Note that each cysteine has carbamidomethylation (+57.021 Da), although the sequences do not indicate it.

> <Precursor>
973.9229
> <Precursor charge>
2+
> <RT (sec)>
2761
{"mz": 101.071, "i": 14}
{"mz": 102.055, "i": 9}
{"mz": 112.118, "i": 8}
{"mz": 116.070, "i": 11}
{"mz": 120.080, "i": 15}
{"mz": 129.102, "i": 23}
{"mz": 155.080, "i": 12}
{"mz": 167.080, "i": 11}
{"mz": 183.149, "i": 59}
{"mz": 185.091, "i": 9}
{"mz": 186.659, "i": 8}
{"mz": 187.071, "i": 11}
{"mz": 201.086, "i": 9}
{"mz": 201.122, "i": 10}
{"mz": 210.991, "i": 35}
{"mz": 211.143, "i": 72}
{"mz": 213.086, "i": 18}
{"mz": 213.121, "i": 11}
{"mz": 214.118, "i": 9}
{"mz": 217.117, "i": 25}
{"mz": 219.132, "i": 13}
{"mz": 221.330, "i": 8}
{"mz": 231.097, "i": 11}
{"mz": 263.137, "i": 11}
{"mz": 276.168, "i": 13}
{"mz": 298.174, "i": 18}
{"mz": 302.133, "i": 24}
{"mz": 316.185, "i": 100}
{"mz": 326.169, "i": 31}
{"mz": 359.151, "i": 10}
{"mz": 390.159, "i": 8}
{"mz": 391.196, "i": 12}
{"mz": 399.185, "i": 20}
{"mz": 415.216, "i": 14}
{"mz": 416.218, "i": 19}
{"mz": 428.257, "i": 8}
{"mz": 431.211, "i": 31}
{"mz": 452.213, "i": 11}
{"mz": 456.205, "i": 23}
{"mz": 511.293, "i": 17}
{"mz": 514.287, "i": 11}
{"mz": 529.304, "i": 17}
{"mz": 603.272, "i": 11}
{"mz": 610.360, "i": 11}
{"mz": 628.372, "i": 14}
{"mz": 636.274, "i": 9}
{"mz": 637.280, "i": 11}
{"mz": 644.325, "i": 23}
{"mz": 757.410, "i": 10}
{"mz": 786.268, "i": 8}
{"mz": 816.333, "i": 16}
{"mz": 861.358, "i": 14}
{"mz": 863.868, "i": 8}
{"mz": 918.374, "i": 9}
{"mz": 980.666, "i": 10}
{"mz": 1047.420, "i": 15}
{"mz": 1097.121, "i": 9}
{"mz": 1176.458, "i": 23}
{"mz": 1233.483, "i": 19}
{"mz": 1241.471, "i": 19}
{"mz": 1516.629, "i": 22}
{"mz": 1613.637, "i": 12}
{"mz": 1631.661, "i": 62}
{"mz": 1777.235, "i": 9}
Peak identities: {"102.055": "immonium E", "120.080": "immonium F", "201.122": "y2-18", "219.132": "y2", "276.168": "b2", "298.174": "y3-18", "302.133": "int. SVD", "316.185": "y3", "326.169": "int. DPL", "391.196": "b3", "399.185": "int. PSVD", "431.211": "y4", "456.205": "int. KDPD", "603.272": "b5", "816.333": "b15(2+)", "861.358": "b7", "918.374": "b8", "1047.420": "b9", "1176.458": "b10", "1233.483": "b11", "1516.629": "b14", "1613.637": "b15-18", "1631.661": "b15"}
Best candidate: FKDPDEEGEEGPSVDPLS
Probability correct: 0.90
Monoisotopic mass: 1945.8429 Da
Mass error: -6.0 ppm
Explained intensity: 45%
Bond coverage: 11 of 17
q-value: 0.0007
Precursor neutral mass: 1945.831 Da
Stretches of unproven order: F1-K2, P4-D5, P12-V14, L17-S18

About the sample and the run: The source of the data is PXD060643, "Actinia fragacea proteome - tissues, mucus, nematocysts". The sample was obtained from Actinia fragacea. The sample: extract: SDT buffer protein extract, trypsin digest. The digest was prepared with trypsin. These spectra were measured on Q Exactive HF.